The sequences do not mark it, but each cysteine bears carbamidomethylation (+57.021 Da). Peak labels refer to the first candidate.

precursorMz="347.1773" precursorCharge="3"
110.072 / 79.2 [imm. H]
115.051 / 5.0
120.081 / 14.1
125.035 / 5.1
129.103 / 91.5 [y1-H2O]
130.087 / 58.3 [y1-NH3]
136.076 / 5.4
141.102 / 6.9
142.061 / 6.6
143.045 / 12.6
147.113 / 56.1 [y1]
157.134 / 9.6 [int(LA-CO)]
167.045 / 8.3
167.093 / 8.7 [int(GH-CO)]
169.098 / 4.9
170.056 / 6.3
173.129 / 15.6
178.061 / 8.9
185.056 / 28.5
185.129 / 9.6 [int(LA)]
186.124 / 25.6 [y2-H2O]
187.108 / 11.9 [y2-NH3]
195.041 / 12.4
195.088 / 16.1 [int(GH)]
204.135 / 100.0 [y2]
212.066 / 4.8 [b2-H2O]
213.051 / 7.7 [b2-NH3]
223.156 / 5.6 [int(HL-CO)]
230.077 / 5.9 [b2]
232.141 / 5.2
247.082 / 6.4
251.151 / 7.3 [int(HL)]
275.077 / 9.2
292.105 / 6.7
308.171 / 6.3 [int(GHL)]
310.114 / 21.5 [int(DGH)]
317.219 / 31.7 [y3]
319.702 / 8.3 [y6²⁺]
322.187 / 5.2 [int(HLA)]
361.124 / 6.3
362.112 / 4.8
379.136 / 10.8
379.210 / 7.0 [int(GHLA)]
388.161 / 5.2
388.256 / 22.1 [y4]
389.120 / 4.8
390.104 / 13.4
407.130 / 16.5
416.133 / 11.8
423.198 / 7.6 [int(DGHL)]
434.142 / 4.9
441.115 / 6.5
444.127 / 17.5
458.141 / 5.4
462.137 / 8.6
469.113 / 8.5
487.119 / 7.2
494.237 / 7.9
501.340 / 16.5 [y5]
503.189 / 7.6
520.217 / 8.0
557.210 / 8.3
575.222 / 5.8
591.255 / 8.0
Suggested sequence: DNDGHLALGK
Confidence: 0.99
Other candidates: -
Modifications: none; Matched intensity: 64%; Cleavages seen: 7 of 9; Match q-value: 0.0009; Protein match: Glutathione S-transferase S1 (GstS1, P41043); Position in protein: 185-194; Species: Drosophila melanogaster

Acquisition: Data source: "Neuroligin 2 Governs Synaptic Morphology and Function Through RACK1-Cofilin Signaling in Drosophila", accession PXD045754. The sample under study is from Drosophila melanogaster. Protein cleavage by trypsin. MS instrument: Q Exactive | fragmentation: HCD.